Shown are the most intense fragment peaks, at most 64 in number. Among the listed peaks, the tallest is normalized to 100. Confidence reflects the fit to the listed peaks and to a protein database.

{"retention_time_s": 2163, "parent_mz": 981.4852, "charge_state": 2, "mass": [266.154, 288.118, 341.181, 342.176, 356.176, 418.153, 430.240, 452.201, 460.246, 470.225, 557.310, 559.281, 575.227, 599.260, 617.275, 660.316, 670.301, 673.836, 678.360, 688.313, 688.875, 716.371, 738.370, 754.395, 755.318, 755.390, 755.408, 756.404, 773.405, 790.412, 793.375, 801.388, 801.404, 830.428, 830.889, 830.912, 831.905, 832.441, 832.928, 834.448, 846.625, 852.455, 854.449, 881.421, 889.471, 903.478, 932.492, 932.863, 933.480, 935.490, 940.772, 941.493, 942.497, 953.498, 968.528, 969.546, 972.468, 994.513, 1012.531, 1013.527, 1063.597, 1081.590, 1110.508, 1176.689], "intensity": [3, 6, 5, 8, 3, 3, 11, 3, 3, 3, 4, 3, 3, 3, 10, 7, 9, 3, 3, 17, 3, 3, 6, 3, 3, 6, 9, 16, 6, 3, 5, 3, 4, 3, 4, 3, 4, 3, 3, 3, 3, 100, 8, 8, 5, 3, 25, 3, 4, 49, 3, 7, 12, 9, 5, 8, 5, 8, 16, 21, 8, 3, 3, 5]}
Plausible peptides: {"SITGEEALKT(ph)PPVEAPSR": "almost certain"}
PTMs: phosphorylation on T10; Error: +2.6 ppm; Matched intensity: 64%; Bonds covered: 8 of 17; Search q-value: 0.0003; Protein match: Rab effector MyRIP (MYRIP, Q8NFW9); Neutral mass: 1960.956 Da; Order not shown by the fragments: S1-I2, T3-E6, K9-T10, P12-V13, A15-R18
Explained peaks:
ion	m/z
y8+	852.455
y9-H3PO4+	935.490
precursor-H3PO4++	932.492
b7+	688.313
b10-H3PO4+	1012.531
y4+	430.240
b6+	617.275
y7+	755.408
b7-H2O+	670.301
y3-NH3+	342.176
y10-H3PO4+	1063.597
y16++	881.421
a7+	660.316
a8+	773.405
internal-TGE	288.118
y7-NH3+	738.370
b15-H2O++	793.375
b4-H2O+	341.181
precursor-H2O++	972.468
b8+	801.404
b6-H2O+	599.260
y16-H3PO4++	832.441
b5-H2O+	470.225
y5+	559.281
y13-H3PO4++	688.875
y8-H2O+	834.448
b10+	1110.508

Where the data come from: Material from Homo sapiens was analysed. Digestion was done with trypsin. Recorded on autoflex.